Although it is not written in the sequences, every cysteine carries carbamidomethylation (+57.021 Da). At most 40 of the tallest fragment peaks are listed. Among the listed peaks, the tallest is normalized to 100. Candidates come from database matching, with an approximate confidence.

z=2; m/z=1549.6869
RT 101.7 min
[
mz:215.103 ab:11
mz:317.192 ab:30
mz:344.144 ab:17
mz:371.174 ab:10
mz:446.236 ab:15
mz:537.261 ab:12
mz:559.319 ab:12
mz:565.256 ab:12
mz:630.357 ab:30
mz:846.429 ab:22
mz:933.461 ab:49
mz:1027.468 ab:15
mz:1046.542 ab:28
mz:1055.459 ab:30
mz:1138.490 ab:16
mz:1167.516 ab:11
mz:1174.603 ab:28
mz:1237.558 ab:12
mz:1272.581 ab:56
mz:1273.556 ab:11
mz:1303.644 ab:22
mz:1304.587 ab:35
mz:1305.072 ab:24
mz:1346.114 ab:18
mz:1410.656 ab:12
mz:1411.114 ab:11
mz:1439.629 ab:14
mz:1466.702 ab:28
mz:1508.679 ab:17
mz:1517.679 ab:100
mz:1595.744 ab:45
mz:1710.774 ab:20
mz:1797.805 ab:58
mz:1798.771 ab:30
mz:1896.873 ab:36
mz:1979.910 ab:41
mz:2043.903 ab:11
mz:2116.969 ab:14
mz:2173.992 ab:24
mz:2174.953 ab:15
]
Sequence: VDEFPLCGHM[Oxidation]VSDEYEQLSSEALEAAR (prob. 0.99)
Modified residues: oxidation on M10; Calculated mass: 3097.3645 Da; Backbone bonds with an ion: 18 of 26; Source protein: Large ribosomal subunit protein uL16 (RPL10, P27635); Taxon: Homo sapiens
Identified fragments:
b2: 215.103
y3: 317.192
b3: 344.144
int. PLC: 371.174
y4: 446.236
y5: 559.319
int. PLCGH: 565.256
y6: 630.357
y8: 846.429
y9: 933.461
a9: 1027.468
y10: 1046.542
b9: 1055.459
b10-CH4SO: 1138.490
y11: 1174.603
b11-CH4SO: 1237.558
y23-CH4SO++: 1272.581
y12: 1303.644
y23++: 1304.587
b13-CH4SO: 1439.629
y13: 1466.702
parent-CH4SO++: 1517.679
y14: 1595.744
y15: 1710.774
y16: 1797.805
y17: 1896.873
y18-CH4SO: 1979.910
y18: 2043.903
y19-CH4SO: 2116.969
y20-CH4SO: 2173.992

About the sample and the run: The study's record names Caenorhabditis elegans and Homo sapiens. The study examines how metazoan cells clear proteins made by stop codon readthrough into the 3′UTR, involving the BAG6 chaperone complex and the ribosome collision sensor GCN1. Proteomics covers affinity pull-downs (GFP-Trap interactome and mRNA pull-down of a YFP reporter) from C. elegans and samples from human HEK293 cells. Protease used: trypsin. Instrument: Q Exactive HF, HCD.